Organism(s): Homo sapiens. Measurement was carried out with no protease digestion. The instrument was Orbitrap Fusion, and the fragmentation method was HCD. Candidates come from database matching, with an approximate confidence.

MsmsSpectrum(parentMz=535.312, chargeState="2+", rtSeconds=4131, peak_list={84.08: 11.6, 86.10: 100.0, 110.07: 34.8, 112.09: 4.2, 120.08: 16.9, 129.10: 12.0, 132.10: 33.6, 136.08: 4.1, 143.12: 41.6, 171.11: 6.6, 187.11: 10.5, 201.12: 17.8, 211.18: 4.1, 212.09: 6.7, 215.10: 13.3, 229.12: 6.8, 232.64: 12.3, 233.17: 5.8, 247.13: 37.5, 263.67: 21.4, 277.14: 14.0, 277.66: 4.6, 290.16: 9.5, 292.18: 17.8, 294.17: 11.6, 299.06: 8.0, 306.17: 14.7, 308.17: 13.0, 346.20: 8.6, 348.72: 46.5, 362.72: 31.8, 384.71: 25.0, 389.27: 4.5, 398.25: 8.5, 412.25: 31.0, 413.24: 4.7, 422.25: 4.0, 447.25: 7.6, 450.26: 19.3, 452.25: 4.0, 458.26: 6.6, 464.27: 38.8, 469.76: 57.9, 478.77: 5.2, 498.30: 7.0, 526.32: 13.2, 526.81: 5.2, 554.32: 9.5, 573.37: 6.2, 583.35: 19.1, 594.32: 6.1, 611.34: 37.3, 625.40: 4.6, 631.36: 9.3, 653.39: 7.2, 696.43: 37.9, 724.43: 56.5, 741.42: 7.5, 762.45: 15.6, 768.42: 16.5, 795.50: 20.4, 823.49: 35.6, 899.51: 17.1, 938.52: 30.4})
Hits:
* GLHRFIVDL 99%
Monoisotopic mass: 1068.6080 Da | Cleavages seen: 7 of 8 | Neutral mass: 1068.609 Da
Explained peaks: 132.10 y1, 247.13 y2, 346.20 y3, 762.45 y6, 899.51 y7, 450.26 y7 2+, 171.11 b2, 308.17 b3, 464.27 b4, 232.64 b4 2+, 611.34 b5, 306.17 b5 2+, 724.43 b6, 362.72 b6 2+, 823.49 b7, 412.25 b7 2+, 938.52 b8, 469.76 b8 2+, 229.12 y2-H2O, 290.16 b3-H2O, 447.25 b4-NH3, 594.32 b5-NH3, 143.12 a2, 583.35 a5, 696.43 a6, 795.50 a7, 187.11 int. VD-CO, 215.10 int. VD, 294.17 int. HR, 554.32 int. LHRF, 86.10 Imm-L/I, 110.07 Imm-H, 112.09 Imm-R-NH3, 120.08 Imm-F